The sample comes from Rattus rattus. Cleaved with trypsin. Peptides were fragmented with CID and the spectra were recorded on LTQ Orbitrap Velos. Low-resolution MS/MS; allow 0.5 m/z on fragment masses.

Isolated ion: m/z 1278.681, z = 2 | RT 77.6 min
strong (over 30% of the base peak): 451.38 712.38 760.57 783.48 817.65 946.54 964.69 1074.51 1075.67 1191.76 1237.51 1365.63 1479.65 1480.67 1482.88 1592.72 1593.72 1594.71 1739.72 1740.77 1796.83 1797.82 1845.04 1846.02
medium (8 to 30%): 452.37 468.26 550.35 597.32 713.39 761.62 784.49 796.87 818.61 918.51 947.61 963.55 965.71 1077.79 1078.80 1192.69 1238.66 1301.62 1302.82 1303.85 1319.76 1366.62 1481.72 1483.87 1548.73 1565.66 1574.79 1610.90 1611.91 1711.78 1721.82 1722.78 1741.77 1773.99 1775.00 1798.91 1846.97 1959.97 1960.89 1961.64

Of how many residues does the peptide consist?
A total of 16 residues.

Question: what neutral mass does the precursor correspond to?
Result 2555.347 Da; calc: (m/z − 1.00728) × 2.

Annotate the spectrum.
451.38: y1+ +K(itraq8); 550.35: y2+ +V; 760.57: y4+ +PL; 817.65: y5+ +G; 964.69: y6+ +F; 1077.79: y7+ +I; 1191.76: y8+ +N; 1319.76: y9+ +Q; 1482.88: y10+ +Y; 1610.90: y11+ +Q; 1773.99: y12+ +Y; 1845.04: y13+ +A; 1959.97: y14+ +D; 468.26: b1+ +(itraq8)-Y; 597.32: b2+ +E; 712.38: b3+ +D; 783.48: b4+ +A; 946.54: b5+ +Y; 1074.51: b6+ +Q; 1237.51: b7+ +Y; 1365.63: b8+ +Q; 1479.65: b9+ +N; 1592.72: b10+ +I; 1739.72: b11+ +F; 1796.83: b12+ +G; 1302.82: y9-NH3+; 1574.79: b10-H2O+; 1721.82: b11-H2O+; 1722.78: b11-NH3+; 918.51: a5+; 452.37: y1+ iso1; 713.39: b3+ iso1; 761.62: y4+ iso1; 784.49: b4+ iso1; 818.61: y5+ iso1; 965.71: y6+ iso1; 1075.67: b6+ iso1; 1078.80: y7+ iso1; 1192.69: y8+ iso1; 1238.66: b7+ iso1; 1303.85: y9-NH3+ iso1; 1366.62: b8+ iso1; 1480.67: b9+ iso1; 1483.87: y10+ iso1; 1593.72: b10+ iso1; 1611.91: y11+ iso1; 1740.77: b11+ iso1; 1775.00: y12+ iso1; 1797.82: b12+ iso1; 1846.02: y13+ iso1; 1960.89: y14+ iso1

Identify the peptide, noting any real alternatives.
(itraq8)-YEDAYQYQNIFGPLVK(itraq8) [high]

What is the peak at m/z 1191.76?
Identity of m/z 1191.76: y8+ - the last 8 residues (NIFGPLVK), charge 1+.

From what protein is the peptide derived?
Regulator of nonsense transcripts 1 (Upf1, A0A0U1RS25, Rattus norvegicus), residues 291 to 306.